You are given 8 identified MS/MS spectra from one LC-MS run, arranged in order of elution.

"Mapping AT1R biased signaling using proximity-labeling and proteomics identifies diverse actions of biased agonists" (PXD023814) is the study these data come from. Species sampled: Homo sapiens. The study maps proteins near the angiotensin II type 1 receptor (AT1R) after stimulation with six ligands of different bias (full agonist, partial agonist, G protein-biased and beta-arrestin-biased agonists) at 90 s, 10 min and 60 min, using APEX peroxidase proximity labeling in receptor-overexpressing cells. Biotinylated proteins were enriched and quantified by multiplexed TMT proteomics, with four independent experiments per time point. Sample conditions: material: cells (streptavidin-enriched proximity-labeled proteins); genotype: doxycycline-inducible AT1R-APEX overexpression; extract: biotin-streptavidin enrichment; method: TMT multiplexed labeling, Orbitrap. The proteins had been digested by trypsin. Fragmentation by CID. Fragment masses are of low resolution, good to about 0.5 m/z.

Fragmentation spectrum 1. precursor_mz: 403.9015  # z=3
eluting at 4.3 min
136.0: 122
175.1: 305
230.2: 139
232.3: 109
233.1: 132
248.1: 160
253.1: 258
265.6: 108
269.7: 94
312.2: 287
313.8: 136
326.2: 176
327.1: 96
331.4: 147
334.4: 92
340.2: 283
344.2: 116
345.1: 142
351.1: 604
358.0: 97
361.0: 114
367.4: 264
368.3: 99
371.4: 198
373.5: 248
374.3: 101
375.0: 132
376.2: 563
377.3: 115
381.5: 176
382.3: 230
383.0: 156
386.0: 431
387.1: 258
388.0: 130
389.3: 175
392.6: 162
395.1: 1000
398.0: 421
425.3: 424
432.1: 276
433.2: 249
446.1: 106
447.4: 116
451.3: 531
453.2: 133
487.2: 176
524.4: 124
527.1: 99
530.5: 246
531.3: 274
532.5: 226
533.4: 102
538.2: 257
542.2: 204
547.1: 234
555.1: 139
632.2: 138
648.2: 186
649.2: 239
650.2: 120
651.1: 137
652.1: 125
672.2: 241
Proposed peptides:
1. [TMT6plex]-EQGQLLHR (confidence 90%)
PTMs: a TMT 6/10/11-plex tag on the N-terminus; Chemical formula: C49[13C]4H89N16[15N]O15; Theoretical neutral mass: 1208.6829 Da; Intensity explained: 14%; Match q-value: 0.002
Fragment assignments: y1 = 175.1 | y4^2+ = 269.7 | y2 = 312.2 | precursor-H2O^3+ = 398.0 | y3 = 425.3 | b2 = 487.2 | y4 = 538.2

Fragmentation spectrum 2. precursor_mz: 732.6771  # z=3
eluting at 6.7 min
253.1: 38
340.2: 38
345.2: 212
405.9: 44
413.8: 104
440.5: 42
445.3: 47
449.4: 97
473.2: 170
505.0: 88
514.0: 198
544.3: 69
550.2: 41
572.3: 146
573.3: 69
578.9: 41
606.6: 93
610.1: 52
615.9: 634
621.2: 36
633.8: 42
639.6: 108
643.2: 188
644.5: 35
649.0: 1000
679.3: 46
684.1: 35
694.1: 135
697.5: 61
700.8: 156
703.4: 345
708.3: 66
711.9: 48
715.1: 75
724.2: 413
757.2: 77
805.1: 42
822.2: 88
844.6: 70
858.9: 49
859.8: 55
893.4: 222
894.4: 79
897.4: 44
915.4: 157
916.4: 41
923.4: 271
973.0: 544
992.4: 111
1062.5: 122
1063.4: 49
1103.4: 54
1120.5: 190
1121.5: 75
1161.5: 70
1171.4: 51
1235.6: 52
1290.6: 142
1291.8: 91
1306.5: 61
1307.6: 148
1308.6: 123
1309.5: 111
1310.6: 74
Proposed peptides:
1. [TMT6plex]-GPGTHMSEPPHNNMQVYA (confidence 90%)
PTMs: a TMT 6/10/11-plex tag on the N-terminus; Chemical formula: C91[13C]4H143N26[15N]O29S2; Theoretical neutral mass: 2195.0091 Da; Intensity explained: 37%; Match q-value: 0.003
Fragment assignments: y2 = 253.1 | b5^2+ = 340.2 | b6^2+ = 405.9 | b7^2+ = 449.4 | b8^2+ = 514.0 | b15^3+ = 615.9 | b16^3+ = 649.0 | y12^2+ = 694.1 | b17^3+ = 703.4 | y6-NH3 = 708.3 | y7-NH3 = 822.2 | b14^2+ = 858.9 | b7 = 897.4 | b15^2+ = 923.4

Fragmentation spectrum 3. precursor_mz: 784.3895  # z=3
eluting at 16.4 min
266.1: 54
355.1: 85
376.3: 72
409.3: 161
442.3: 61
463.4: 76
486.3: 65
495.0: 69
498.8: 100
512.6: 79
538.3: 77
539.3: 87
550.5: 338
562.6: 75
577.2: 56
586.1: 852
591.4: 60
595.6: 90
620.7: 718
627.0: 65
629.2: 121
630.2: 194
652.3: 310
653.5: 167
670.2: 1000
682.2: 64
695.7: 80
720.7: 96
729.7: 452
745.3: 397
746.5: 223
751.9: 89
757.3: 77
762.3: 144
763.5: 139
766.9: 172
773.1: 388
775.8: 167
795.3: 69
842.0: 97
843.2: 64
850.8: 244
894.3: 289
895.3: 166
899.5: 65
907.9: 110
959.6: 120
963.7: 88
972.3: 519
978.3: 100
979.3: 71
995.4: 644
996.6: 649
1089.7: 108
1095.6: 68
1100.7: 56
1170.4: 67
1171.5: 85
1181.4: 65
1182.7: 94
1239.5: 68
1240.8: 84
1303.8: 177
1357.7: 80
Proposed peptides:
1. [TMT6plex]-LVGMDPEQASVTNQNEYAR (confidence 99%)
PTMs: a TMT 6/10/11-plex tag on the N-terminus; Chemical formula: C96[13C]4H160N27[15N]O35S; Theoretical neutral mass: 2350.1426 Da; Intensity explained: 48%; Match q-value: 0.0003
Fragment assignments: y3 = 409.3 | b2 = 442.3 | y4 = 538.3 | b9^2+ = 586.1 | y10^2+ = 591.4 | y11^2+ = 627.0 | b10^2+ = 629.2 | b4 = 630.2 | y5 = 652.3 | y5 M+1 = 653.5 | b12^2+ = 729.7 | b5 = 745.3 | b5 M+1 = 746.5 | y6-H2O = 762.3 | b14^2+ = 850.8 | y7 = 894.3 | y7 M+1 = 895.3 | b15^2+ = 907.9 | b16^2+ = 972.3 | y8-NH3 = 978.3 | y8-NH3 M+1 = 979.3 | y8 = 995.4 | b9 = 1170.4 | y10 = 1181.4 | b10-H2O = 1239.5

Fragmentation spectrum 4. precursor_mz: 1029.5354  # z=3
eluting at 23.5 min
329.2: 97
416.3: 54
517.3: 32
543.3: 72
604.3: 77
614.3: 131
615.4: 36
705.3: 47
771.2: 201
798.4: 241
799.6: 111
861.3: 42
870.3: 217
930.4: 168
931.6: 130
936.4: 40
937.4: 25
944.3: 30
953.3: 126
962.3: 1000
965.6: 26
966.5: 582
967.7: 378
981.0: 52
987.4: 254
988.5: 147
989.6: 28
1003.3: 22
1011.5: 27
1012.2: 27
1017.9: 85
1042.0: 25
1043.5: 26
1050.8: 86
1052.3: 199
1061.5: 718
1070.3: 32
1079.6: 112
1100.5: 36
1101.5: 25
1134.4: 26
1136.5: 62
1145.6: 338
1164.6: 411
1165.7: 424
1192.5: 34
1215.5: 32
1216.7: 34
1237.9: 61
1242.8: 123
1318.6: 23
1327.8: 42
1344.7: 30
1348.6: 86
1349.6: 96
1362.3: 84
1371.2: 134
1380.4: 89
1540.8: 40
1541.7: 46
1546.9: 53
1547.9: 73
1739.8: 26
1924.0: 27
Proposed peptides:
1. [TMT6plex]-LAEAPSPAPTPSPTPVEDLGPQTSTSPGR (confidence 99%)
PTMs: a TMT 6/10/11-plex tag on the N-terminus; Chemical formula: C131[13C]4H217N34[15N]O47; Theoretical neutral mass: 3085.5771 Da; Intensity explained: 64%; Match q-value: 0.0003
Fragment assignments: y3 = 329.2 | y4 = 416.3 | y5 = 517.3 | b3 = 543.3 | y6 = 604.3 | b4 = 614.3 | b4 M+1 = 615.4 | y7 = 705.3 | y15^2+ = 771.2 | b6 = 798.4 | b6 M+1 = 799.6 | y17^2+ = 870.3 | y9 = 930.4 | b17^2+ = 936.4 | y19-NH3^2+ or y19-H2O^2+ = 953.3 | y19^2+ = 962.3 | b8 = 966.5 | y10 = 987.4 | y10 M+1 = 988.5 | b19^2+ = 1050.8 | y21^2+ = 1061.5 | b20-H2O^2+ = 1070.3 | y11 = 1100.5 | y11 M+1 = 1101.5 | b10 = 1164.6 | y12 = 1215.5 | y13 = 1344.7 | b12 = 1348.6 | y15 = 1540.8 | y15 M+1 = 1541.7 | b14 = 1546.9

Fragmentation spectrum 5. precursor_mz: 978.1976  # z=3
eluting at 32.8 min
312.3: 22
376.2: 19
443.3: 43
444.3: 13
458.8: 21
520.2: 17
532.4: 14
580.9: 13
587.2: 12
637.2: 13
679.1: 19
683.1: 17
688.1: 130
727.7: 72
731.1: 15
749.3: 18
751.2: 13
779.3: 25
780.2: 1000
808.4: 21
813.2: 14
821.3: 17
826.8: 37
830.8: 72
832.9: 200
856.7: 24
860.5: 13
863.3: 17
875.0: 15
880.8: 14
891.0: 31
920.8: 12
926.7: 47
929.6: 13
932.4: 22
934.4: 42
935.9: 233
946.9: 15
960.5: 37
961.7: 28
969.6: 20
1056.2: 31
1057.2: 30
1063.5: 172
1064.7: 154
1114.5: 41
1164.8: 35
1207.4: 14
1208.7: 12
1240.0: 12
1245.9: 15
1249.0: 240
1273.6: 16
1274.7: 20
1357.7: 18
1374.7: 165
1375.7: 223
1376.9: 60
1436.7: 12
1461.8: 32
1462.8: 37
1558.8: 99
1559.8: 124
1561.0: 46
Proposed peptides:
1. [TMT6plex]-NVPPPSIEPLTPPPQYDEVQEK[TMT6plex] (confidence 90%)
PTMs: a TMT 6/10/11-plex tag on the N-terminus and a TMT 6/10/11-plex tag on K22; Chemical formula: C128[13C]8H212N28[15N]2O41; Theoretical neutral mass: 2931.5635 Da; Intensity explained: 51%; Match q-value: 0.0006
Fragment assignments: b2 = 443.3 | b2 M+1 = 444.3 | b11^2+ = 688.1 | b12-H2O^2+ = 727.7 | y11^2+ = 780.2 | y12^2+ = 830.8 | b7 = 934.4 | y14^2+ = 935.9 | b8 = 1063.5 | b11 = 1374.7 | y10 = 1461.8 | y11 = 1558.8

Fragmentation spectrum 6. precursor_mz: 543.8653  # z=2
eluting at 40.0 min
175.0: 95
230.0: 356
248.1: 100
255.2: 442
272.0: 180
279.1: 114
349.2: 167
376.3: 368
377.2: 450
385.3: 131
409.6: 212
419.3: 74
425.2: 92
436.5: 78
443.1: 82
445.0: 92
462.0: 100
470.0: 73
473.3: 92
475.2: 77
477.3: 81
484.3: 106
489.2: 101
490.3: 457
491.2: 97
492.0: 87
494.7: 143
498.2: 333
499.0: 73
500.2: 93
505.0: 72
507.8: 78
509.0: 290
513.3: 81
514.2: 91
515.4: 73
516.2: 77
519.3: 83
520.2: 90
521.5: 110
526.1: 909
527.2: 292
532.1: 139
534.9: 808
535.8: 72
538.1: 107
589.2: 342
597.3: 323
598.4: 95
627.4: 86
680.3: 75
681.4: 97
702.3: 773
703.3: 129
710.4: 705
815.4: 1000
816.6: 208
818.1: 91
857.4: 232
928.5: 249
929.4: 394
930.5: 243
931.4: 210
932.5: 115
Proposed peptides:
1. [TMT6plex]-FIVIIPR (confidence 99%)
PTMs: a TMT 6/10/11-plex tag on the N-terminus; Chemical formula: C51[13C]4H92N11[15N]O10; Theoretical neutral mass: 1085.7164 Da; Intensity explained: 44%; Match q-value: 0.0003
Fragment assignments: y1 = 175.0 | y2 = 272.0 | a1 = 349.2 | b1 = 377.2 | b2 = 490.3 | b2 M+1 = 491.2 | y4 = 498.2 | y4 M+1 = 499.0 | precursor-H2O^2+ = 534.9 | b3 = 589.2 | y5 = 597.3 | y5 M+1 = 598.4 | b4 = 702.3 | b4 M+1 = 703.3 | y6 = 710.4 | b5 = 815.4

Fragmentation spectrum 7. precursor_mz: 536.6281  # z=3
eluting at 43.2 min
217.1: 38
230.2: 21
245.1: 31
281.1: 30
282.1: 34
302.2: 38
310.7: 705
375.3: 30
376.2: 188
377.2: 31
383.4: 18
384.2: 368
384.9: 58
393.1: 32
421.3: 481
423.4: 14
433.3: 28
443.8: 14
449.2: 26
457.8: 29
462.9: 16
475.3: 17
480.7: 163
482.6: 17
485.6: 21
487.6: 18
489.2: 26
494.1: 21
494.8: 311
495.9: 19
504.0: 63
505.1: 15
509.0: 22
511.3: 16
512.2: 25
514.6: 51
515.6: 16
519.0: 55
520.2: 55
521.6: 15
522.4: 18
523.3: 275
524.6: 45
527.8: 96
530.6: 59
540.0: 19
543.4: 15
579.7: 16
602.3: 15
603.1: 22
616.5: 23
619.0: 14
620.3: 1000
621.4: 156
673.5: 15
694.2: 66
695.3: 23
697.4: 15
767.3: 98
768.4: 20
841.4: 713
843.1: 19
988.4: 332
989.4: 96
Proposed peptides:
1. [TMT6plex]-YFPGM[Oxidation]FPFK[TMT6plex] (confidence 99%)
PTMs: a TMT 6/10/11-plex tag on the N-terminus, oxidation on M5 and a TMT 6/10/11-plex tag on K9; Chemical formula: C75[13C]8H116N12[15N]2O16S; Theoretical neutral mass: 1606.8624 Da; Intensity explained: 78%; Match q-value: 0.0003
Fragment assignments: y3^2+ = 310.7 | y1 = 376.2 | y1 M+1 = 377.2 | y4^2+ = 384.2 | b1 = 393.1 | b5^2+ = 421.3 | y5^2+ = 457.8 | b6^2+ = 494.8 | a2 = 512.2 | y2 = 523.3 | y3 = 620.3 | y3 M+1 = 621.4 | b4 = 694.2 | b4 M+1 = 695.3 | y4 = 767.3 | y4 M+1 = 768.4 | b5 = 841.4 | b6 = 988.4 | b6 M+1 = 989.4

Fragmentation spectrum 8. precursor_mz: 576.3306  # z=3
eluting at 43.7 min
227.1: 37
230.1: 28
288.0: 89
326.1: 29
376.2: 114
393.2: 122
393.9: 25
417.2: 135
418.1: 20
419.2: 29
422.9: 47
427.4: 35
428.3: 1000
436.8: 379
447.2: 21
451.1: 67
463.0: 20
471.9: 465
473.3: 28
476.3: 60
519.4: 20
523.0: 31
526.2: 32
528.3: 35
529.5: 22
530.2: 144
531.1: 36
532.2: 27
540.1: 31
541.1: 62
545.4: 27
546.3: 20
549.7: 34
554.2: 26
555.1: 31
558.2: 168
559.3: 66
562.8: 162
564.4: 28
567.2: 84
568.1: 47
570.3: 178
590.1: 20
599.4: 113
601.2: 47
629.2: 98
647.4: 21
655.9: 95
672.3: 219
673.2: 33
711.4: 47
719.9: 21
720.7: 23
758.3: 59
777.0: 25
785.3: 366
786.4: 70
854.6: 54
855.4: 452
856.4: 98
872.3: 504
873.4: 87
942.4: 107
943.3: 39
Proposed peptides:
1. [TMT6plex]-LEEALSPEVLELR (confidence 99%)
PTMs: a TMT 6/10/11-plex tag on the N-terminus; Chemical formula: C74[13C]4H132N17[15N]O25; Theoretical neutral mass: 1725.9716 Da; Intensity explained: 75%; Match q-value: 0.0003
Fragment assignments: y2 = 288.0 | b5^2+ = 393.2 | y3 = 417.2 | y3 M+1 = 418.1 | y7^2+ = 428.3 | b6^2+ = 436.8 | y8^2+ = 471.9 | y9^2+ = 528.3 | y4 = 530.2 | y4 M+1 = 531.1 | b8^2+ = 549.7 | precursor-H2O^3+ = 570.3 | b9^2+ = 599.4 | b3 = 601.2 | y5 = 629.2 | b10^2+ = 655.9 | b4 = 672.3 | b4 M+1 = 673.2 | y6 = 758.3 | b5 = 785.3 | b5 M+1 = 786.4 | y7 = 855.4 | y7 M+1 = 856.4 | b6 = 872.3 | b6 M+1 = 873.4 | y8 = 942.4 | y8 M+1 = 943.3